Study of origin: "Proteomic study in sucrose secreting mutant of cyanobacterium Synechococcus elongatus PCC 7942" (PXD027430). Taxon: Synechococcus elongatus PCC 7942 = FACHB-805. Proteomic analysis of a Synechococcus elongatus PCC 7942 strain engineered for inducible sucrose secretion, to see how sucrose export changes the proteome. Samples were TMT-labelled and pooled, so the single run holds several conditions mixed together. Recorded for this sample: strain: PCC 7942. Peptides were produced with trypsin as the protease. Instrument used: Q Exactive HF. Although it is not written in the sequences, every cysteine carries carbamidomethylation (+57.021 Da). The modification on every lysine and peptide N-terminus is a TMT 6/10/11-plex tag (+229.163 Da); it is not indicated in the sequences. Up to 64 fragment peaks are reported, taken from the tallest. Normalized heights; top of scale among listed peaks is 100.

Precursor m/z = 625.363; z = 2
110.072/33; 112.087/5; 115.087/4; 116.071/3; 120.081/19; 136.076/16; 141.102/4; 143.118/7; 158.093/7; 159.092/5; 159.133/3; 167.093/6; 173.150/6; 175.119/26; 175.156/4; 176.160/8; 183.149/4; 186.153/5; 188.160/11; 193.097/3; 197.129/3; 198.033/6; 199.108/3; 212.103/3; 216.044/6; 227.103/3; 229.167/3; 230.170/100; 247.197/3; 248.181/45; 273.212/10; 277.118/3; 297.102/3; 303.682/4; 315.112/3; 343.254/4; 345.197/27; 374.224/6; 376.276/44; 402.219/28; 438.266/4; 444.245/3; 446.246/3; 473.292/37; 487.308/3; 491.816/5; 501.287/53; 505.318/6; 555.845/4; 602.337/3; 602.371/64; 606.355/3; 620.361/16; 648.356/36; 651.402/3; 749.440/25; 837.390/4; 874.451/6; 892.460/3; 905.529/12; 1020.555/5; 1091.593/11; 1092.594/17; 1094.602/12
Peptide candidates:
1) DGVFPEK - high
PTMs: only the fixed ones
Formula: C52[13C]8H94N10[15N]2O16
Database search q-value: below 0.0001
Precursor neutral mass: 1248.711 Da
Fragment ions:
- y1, 376.276
- y2, 505.318
- y3, 602.371
- y4, 749.440
- y6, 905.529
- b1, 345.197
- b2, 402.219
- b3, 501.287
- b4, 648.356
- b6, 874.451
- y2-H2O, 487.308
- a2, 374.224
- a3, 473.292
- a4, 620.361
- internal-PE-CO, 199.108
- internal-PE, 227.103
- imm. F, 120.081
- intact tag, 230.170